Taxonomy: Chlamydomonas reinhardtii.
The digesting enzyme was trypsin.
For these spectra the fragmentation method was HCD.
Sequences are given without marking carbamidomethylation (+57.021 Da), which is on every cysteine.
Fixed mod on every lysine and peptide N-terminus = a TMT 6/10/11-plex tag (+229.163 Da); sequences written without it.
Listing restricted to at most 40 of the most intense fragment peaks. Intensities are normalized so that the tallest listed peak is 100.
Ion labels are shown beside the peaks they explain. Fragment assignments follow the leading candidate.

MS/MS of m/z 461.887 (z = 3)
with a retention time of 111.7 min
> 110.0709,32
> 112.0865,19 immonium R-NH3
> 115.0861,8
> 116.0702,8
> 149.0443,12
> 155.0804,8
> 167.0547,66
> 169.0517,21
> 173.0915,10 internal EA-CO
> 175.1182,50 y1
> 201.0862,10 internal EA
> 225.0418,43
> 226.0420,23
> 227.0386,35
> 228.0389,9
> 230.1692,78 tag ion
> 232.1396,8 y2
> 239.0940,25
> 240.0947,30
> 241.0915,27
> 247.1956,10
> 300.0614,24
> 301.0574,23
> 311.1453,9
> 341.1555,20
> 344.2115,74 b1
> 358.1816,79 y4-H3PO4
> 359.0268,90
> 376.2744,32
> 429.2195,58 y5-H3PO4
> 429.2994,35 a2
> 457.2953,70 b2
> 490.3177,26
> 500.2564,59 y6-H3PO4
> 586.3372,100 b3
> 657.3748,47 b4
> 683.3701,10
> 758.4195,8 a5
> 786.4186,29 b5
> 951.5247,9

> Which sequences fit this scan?
NLEAEAAGS[Phospho]GR [near certain]

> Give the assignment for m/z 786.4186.
What appears at m/z 786.4186 is b5, namely the first 5 residues (NLEAE), charge 1+.

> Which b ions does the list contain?
b1, b2, b3, b4 and b5.